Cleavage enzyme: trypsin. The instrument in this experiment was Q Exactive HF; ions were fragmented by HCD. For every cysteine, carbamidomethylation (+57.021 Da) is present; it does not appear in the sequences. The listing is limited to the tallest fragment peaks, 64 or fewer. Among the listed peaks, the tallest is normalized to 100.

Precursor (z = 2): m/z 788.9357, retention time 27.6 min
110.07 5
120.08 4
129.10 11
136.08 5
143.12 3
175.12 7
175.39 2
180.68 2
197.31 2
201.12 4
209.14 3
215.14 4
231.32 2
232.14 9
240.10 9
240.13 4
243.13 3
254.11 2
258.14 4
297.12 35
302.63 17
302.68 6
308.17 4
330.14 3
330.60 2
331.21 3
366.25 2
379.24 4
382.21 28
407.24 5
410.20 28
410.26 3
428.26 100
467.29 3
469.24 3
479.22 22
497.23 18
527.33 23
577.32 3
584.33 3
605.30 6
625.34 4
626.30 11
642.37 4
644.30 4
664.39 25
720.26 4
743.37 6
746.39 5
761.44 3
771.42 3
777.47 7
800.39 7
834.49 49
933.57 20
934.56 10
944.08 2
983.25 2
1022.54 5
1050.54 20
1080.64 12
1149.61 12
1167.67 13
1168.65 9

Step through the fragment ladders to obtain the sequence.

Neutral mass 1575.857 Da (precursor m/z 788.9357, 2+).

y ions: C-terminus first, starting mass water plus a proton (19.018):
y1 175.12: +156.10 = R
y2 232.14: +57.02 = G
y3 331.21: +99.07 = V
y4 428.26: +97.05 = P
y5 527.33: +99.07 = V
y6 664.39: +137.06 = H
y7 777.47: +113.08 = L/I
y8 834.49: +57.02 = G
y9 933.57: +99.08 = V
y10 1080.64: +147.07 = F
y11 1167.67: +87.03 = S
Beyond the last y ion, up to the whole peptide (MH+): 409.19 = residues left unassigned

Stepping through the b ions from the N-terminus, beginning from a proton (1.007):
b(n) 240.10: +239.09 = residues left unassigned
b(n) 297.12: +57.02 = G
b(n) 410.20: +113.08 = L/I
b(n) 497.23: +87.03 = S
b(n) 644.30: +147.07 = F
b(n) 743.37: +99.07 = V
b(n) 800.39: +57.02 = G
b(n) 1050.54: +250.15 = possibly H + L/I (order not shown)
b(n) 1149.61: +99.07 = V

Result: <239.09>GLSFVGLHVPVGR, incomplete where a mass is shown. Each L may be isoleucine.

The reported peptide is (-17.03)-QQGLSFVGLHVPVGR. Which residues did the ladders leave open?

(-17.03)-QQ weighs 239.091, for the gap of 239.09.
Total: 1575.852 Da calculated, 1575.857 Da from the precursor.

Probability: 99%
Ions assigned: {"175.12": "y1", "232.14": "y2", "331.21": "y3", "428.26": "y4", "527.33": "y5", "664.39": "y6", "777.47": "y7", "834.49": "y8", "933.57": "y9", "467.29": "y9²⁺", "1080.64": "y10", "1167.67": "y11", "584.33": "y11²⁺", "240.10": "b2", "297.12": "b3", "410.20": "b4", "497.23": "b5", "644.30": "b6", "743.37": "b7", "800.39": "b8", "1050.54": "b10", "1149.61": "b11", "479.22": "b5-H2O", "626.30": "b6-H2O", "382.21": "a4", "469.24": "a5", "1022.54": "a10", "201.12": "int(LS)", "240.13": "int(GLS-H2O)", "258.14": "int(GLS)", "308.17": "int(GLH)", "407.24": "int(VGLH)", "110.07": "immonium H", "120.08": "immonium F"}